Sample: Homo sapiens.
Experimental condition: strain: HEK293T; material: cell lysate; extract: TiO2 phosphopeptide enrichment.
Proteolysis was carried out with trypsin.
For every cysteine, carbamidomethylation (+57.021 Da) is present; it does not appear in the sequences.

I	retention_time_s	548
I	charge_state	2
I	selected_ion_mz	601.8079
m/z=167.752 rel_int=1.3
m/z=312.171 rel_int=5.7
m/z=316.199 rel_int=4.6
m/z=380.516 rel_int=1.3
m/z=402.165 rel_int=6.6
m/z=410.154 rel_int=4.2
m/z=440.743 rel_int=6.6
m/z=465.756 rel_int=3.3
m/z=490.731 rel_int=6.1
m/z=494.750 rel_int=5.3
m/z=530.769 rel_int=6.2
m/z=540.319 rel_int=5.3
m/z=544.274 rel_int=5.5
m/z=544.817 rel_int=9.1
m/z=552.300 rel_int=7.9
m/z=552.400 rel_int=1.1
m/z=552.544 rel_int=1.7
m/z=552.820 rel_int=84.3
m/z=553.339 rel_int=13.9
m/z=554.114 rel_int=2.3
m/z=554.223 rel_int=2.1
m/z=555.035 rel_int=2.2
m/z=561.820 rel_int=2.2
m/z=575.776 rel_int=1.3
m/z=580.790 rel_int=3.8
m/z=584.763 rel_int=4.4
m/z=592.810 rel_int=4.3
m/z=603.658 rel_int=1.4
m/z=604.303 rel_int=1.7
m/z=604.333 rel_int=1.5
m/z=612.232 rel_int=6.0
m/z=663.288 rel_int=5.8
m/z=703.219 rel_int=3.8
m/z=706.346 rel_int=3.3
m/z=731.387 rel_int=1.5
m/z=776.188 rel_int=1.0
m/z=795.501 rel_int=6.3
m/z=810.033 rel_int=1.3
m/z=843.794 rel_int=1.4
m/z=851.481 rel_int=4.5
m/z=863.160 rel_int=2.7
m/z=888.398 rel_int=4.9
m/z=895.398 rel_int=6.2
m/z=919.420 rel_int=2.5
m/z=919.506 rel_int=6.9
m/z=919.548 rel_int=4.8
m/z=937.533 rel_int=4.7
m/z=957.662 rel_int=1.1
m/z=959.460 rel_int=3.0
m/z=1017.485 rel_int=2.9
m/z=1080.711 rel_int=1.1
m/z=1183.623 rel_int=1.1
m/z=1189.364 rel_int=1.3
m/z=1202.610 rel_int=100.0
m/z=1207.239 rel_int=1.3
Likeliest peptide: GKGS(ph)PRPQAPK
ID confidence: 0.99
Mods: phosphorylation on S4
Calculated monoisotopic mass: 1201.5969 Da
Precursor mass error: +3.6 ppm
Protein match: Nucleolar and coiled-body phosphoprotein 1 (NOLC1, Q14978)
Residues: 535-545
Species: Homo sapiens
Order not fixed by the main ion series: G1-K2, G3-R6, P7-Q8, P10-K11
Identified fragments: 552.820 -> p-H3PO4^2+; 919.506 -> y(9)-H3PO4; 663.288 -> b(6); 312.171 -> b(4)-H3PO4; 540.319 -> y(5); 888.398 -> b(8); 592.810 -> p-H2O^2+; 959.460 -> b(9); 1017.485 -> y(9)